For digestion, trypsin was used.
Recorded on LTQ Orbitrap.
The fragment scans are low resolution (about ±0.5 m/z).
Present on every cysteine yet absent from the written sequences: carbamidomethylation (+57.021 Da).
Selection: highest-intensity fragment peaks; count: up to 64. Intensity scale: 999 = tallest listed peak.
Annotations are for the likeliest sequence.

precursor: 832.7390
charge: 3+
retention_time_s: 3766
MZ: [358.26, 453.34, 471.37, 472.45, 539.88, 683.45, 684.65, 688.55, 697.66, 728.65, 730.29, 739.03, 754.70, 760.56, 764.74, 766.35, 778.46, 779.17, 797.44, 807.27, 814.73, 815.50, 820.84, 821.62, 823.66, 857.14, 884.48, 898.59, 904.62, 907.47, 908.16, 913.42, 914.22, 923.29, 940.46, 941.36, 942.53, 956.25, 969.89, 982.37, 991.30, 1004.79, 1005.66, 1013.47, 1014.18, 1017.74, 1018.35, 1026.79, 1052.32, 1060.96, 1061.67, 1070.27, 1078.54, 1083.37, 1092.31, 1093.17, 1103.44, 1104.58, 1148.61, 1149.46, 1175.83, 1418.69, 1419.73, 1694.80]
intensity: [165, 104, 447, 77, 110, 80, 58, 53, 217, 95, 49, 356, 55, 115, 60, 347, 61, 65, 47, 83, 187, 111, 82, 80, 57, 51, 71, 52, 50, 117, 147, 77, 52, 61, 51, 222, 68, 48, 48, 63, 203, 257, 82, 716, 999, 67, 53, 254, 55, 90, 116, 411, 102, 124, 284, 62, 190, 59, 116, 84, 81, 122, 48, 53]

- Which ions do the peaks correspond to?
    358.26 y3
  453.34 y4-H2O
  471.37 y4
  472.45 y4 isotope
  539.88 y10++
  683.45 y6
  688.55 y13-H2O++
  697.66 y13++
  728.65 y20+++
  766.35 y21+++
  778.46 b14++
  797.44 y7
  807.27 b15++
  884.48 y8
  898.59 b17-H2O++
  907.47 b17++
  940.46 y17++
  941.36 y9
  942.53 y9 isotope
  956.25 b18++
  991.30 y18++
  1013.47 b19++
  1026.79 y19++
  1060.96 b20-H2O++
  1070.27 b20++
  1078.54 y10
  1092.31 y20++
  1103.44 b10
  1104.58 b10 isotope
  1148.61 y21++
  1175.83 b22++
  1418.69 b13
  1419.73 b13 isotope

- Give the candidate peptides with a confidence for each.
  SLLMATNKEDSLDHGSNPDLPNK (prob. 0.99)

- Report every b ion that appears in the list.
  b10, b13, b14, b15, b17, b18, b19, b20 and b22.

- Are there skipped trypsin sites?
  1; cleavage was missed after K8.

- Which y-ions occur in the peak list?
  y3, y4, y6, y7, y8, y9, y10, y13, y17, y18, y19, y20 and y21.

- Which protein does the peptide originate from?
  Twinfilin-1 (TWF1, P53250), residues 293 to 315.